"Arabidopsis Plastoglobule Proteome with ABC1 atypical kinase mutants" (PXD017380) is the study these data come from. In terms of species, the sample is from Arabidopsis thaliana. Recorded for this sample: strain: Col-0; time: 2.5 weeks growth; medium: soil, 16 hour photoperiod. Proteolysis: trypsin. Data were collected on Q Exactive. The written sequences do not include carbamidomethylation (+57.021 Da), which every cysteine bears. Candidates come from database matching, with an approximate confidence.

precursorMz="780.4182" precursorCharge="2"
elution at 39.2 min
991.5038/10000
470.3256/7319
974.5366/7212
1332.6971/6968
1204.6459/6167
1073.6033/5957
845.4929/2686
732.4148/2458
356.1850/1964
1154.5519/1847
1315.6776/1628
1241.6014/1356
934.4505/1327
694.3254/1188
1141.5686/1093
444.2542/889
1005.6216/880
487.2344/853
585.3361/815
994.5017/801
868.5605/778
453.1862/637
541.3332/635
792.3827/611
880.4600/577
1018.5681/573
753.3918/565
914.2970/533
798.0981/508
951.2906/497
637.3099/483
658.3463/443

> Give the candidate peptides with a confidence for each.
1. VQQMVELFDPVVR, 99%

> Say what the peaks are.
b4 at 487.2344; y5 at 585.3361; y11-NH3 2+ at 658.3463; y6 at 732.4148; y7 at 845.4929; y8 at 974.5366; y9 at 1073.6033; y10 at 1204.6459; y11-NH3 at 1315.6776; y11 at 1332.6971

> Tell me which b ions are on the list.
b4.

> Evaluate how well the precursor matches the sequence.
The theoretical m/z is 780.4162, which gives an error of +2.6 ppm.

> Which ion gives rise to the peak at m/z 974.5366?
The peak at m/z 974.5366 comes from y8, that is, the last 8 residues (ELFDPVVR), charge 1+.